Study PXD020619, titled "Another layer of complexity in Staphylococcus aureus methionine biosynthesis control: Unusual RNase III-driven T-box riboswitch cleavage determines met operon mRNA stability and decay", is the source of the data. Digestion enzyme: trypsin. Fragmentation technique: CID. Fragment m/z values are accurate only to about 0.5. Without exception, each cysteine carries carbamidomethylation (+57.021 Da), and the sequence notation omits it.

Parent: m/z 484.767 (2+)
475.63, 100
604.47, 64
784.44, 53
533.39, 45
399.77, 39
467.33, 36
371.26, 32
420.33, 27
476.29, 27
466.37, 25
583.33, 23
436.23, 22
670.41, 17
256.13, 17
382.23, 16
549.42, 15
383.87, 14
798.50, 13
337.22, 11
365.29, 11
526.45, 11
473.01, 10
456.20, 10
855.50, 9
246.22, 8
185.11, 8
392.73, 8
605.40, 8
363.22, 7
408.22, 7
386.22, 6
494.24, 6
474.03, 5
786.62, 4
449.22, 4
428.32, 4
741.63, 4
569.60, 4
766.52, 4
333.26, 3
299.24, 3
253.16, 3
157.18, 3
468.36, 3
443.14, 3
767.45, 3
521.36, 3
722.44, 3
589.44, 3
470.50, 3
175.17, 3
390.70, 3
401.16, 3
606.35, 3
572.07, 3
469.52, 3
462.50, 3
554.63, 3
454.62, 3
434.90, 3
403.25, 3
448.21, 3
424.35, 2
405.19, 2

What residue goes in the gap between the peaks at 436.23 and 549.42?
Taking the difference yields 113.19, in agreement with leucine or isoleucine (L/I), residue mass 113.08.

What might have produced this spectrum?
GLGHAISSAR [confident]

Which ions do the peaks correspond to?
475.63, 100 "prec-H2O++"
604.47, 64 "y6"
784.44, 53 "?"
533.39, 45 "y5"
399.77, 39 "y8++"
467.33, 36 "?"
371.26, 32 "y7++"
420.33, 27 "y4"
476.29, 27 "?"
466.37, 25 "?"
583.33, 23 "?"
436.23, 22 "b5"
670.41, 17 "?"
256.13, 17 "?"
382.23, 16 "?"
549.42, 15 "b6"
383.87, 14 "?"
798.50, 13 "y8"
337.22, 11 "a4"
365.29, 11 "b4"
526.45, 11 "?"
473.01, 10 "?"
456.20, 10 "?"
855.50, 9 "?"
246.22, 8 "y2"
185.11, 8 "?"
392.73, 8 "?"
605.40, 8 "y6 M+1"
363.22, 7 "?"
408.22, 7 "?"
386.22, 6 "?"
494.24, 6 "?"
474.03, 5 "?"
786.62, 4 "?"
449.22, 4 "?"
428.32, 4 "?"
741.63, 4 "?"
569.60, 4 "?"
766.52, 4 "a9"
333.26, 3 "y3"
299.24, 3 "?"
253.16, 3 "?"
157.18, 3 "y1-H2O"
468.36, 3 "?"
443.14, 3 "?"
767.45, 3 "?"
521.36, 3 "a6"
722.44, 3 "?"
589.44, 3 "?"
470.50, 3 "?"
175.17, 3 "y1"
390.70, 3 "?"
401.16, 3 "?"
606.35, 3 "?"
572.07, 3 "?"
469.52, 3 "?"
462.50, 3 "?"
554.63, 3 "?"
454.62, 3 "?"
434.90, 3 "?"
403.25, 3 "y4-NH3"
448.21, 3 "?"
424.35, 2 "?"
405.19, 2 "?"

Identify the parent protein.
UTP--glucose-1-phosphate uridylyltransferase (gtaB, Q99RD4), residues 109 to 118.

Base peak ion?
The peak at m/z 475.63 belongs to prec-H2O++, i.e. the whole peptide after loss of water.

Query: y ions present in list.
y1, y2, y3, y4, y5, y6, y7 and y8.

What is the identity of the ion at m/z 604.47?
The peak at m/z 604.47 is the ion y6, which here means the last 6 residues (AISSAR), charge 1+.